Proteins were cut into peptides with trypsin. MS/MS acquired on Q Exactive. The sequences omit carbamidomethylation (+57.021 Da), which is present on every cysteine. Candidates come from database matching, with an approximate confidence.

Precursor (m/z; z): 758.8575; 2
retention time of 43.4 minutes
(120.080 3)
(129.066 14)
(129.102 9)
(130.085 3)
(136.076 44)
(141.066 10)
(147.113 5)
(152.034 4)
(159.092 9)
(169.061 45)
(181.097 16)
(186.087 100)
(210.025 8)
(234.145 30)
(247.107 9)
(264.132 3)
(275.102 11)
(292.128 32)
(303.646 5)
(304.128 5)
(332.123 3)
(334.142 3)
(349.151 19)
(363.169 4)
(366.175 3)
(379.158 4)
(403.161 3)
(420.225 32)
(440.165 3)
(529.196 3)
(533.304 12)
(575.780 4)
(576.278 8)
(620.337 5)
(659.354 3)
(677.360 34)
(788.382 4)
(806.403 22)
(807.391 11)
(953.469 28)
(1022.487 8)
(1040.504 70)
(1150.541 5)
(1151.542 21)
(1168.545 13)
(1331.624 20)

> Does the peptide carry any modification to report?
No, there is none to report.

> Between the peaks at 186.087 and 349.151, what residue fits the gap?
Spacing 163.064 -> tyrosine (Y), residue mass 163.063.

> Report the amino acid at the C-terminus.
The residue is lysine (K).

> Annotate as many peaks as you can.
  186.087 b2
  1040.504 y9
  169.061 b2-NH3
  136.076 Y immonium
  677.360 y6
  420.225 y3
  292.128 QY internal
  234.145 y2
  953.469 y8
  806.403 y7
  1151.542 y10-NH3
  1331.624 y11
  349.151 b3
  533.304 y4
  159.092 W immonium
  129.102 y1-H2O
  1022.487 y9-H2O
  147.113 y1
  1150.541 y10-H2O
  620.337 y5
  379.158 YQS internal
  575.780 y10-H2O^2
  363.169 QSF internal
  332.123 b3-NH3
  130.085 y1-NH3
  659.354 y6-H2O
  264.132 QY-CO internal
  120.080 F immonium

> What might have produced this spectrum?
GQYQSFEGSLWSK
Conf.: near certain

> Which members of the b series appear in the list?
b2 and b3.

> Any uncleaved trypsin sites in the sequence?
No missed cleavages.

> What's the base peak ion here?
m/z 186.087 is assigned as b2, that is, the first 2 residues (GQ), charge 1+.

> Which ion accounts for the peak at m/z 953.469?
It is y8 at m/z 953.469: the last 8 residues (FEGSLWSK), charge 1+.